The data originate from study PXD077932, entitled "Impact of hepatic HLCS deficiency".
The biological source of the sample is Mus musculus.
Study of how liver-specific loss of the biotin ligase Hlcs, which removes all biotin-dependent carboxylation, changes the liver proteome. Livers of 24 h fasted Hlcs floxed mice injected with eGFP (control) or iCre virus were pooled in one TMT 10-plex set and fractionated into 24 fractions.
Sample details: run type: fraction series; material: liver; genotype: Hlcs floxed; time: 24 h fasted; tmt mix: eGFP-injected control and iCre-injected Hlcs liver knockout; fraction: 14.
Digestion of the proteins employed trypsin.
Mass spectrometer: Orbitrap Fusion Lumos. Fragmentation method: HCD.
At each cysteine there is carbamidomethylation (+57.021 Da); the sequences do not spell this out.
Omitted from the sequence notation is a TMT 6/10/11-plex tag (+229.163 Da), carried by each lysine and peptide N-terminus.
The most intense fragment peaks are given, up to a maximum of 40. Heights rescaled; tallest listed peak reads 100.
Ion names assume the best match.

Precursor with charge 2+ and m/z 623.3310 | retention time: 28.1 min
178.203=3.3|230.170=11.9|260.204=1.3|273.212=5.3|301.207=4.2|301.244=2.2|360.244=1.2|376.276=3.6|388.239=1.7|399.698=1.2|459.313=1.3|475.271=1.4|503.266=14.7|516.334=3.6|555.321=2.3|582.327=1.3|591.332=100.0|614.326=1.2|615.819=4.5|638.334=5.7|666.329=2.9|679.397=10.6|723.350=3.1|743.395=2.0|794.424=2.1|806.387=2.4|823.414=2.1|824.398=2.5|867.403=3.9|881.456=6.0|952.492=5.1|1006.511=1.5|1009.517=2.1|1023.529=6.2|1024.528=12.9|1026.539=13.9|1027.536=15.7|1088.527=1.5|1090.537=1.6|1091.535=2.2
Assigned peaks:
m/z 591.332: prec-CH4SO 2+
m/z 503.266: b3
m/z 230.170: cleaved tag
m/z 679.397: y4-CH4SO
m/z 881.456: y6-CH4SO
m/z 638.334: a4
m/z 273.212: a1
m/z 301.207: b1
m/z 516.334: y3-CH4SO
m/z 376.276: y1
m/z 723.350: b5
m/z 666.329: b4
m/z 806.387: b6-CH4SO
m/z 794.424: y5-CH4SO
m/z 743.395: y4
m/z 388.239: b2
m/z 475.271: a3
m/z 459.313: y2-CH4SO
m/z 614.326: prec-H2O 2+
m/z 360.244: a2
Interpretation: ASDYGM[Oxidation]K
Estimated confidence: 99%
PTMs: oxidation on M6
Elemental formula: C48[13C]8H90N10[15N]2O17S
Monoisotopic mass: 1244.6477 Da
Error: -0.2 ppm
Backbone bonds with an ion: 6 of 6
Source protein: Malectin (Mlec, Q6ZQI3)
Location: 78-84